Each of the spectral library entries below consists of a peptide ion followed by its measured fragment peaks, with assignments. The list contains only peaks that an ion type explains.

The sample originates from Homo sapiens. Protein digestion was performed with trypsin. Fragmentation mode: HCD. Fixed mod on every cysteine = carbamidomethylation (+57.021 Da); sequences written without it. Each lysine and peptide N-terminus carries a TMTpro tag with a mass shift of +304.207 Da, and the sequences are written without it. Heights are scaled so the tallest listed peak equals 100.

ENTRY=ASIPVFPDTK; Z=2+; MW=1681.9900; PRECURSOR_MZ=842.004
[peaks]
[120.081,10] = Imm-F; [169.134,11] = int PV-CO; [197.129,13] = int PV; [305.215,32] = intact tag; [348.258,12] = a1; [376.253,36] = b1
[435.290,8] = a2; [445.274,12] = b2-H2O; [451.321,34] = y1; [463.284,100] = b2; [548.374,40] = a3; [552.368,44] = y2
[558.357,23] = b3-H2O; [576.368,83] = b3; [667.394,7] = y3; [764.448,93] = y4; [772.493,27] = b5; [891.561,7] = a6
[911.517,40] = y5; [919.558,18] = b6; [1107.637,56] = y7
Reliability: 0.99

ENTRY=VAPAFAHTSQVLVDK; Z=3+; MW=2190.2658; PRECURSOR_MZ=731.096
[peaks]
[110.071,100] = Imm-H; [120.081,30] = Imm-F; [239.113,8] = int HT; [305.215,21] = intact tag; [376.290,7] = a1; [404.284,26] = b1
[451.321,49] = y1; [475.321,27] = b2; [499.791,14] = b7 2+; [541.310,8] = b8-H2O 2+; [550.315,13] = b8 2+; [566.349,29] = y2
[584.826,13] = b9-H2O 2+; [643.411,30] = b4; [648.854,14] = b10-H2O 2+; [657.861,14] = b10 2+; [665.416,27] = y3; [707.394,10] = b11 2+
[778.500,30] = y4; [790.480,28] = b5; [861.517,57] = b6; [877.568,12] = y5; [1092.660,9] = y7; [1193.705,6] = y8
Reliability: 0.99

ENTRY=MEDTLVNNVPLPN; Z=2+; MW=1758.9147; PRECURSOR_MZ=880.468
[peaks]
[183.149,7] = int PL-CO; [211.144,5] = int PL; [213.087,8] = y2-NH3; [214.119,2] = int VN; [229.093,3] = int NN; [230.113,100] = y2
[305.215,3] = intact tag; [328.161,3] = int VNN; [343.198,3] = y3; [436.256,5] = b1; [440.250,6] = y4; [565.299,4] = b2
[680.326,13] = b3; [763.362,6] = b4-H2O; [781.372,22] = b4; [866.463,6] = a5; [876.447,5] = b5-H2O; [894.456,30] = b5
[965.531,2] = a6; [993.526,16] = b6; [1107.568,9] = b7; [1193.614,3] = a8; [1204.586,2] = b8-NH3; [1221.611,12] = b8
[1320.679,4] = b9
Reliability: 0.99

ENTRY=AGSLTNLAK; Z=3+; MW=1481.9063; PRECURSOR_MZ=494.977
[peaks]
[198.087,4] = int TN-H2O; [200.139,11] = int NL-CO; [216.098,13] = int TN; [228.135,3] = int NL; [305.215,10] = intact tag; [376.253,13] = b1
[433.274,17] = b2; [451.321,84] = y1; [492.312,10] = a3; [502.296,26] = b3-H2O; [520.306,92] = b3; [522.358,100] = y2
[605.395,15] = a4; [615.378,9] = b4-H2O; [633.390,54] = b4; [635.443,12] = y3; [716.427,33] = b5-H2O; [732.459,3] = y4-NH3
[734.437,23] = b5; [749.485,5] = y4; [820.483,6] = a6; [830.471,7] = b6-H2O; [848.480,41] = b6
Reliability: 0.99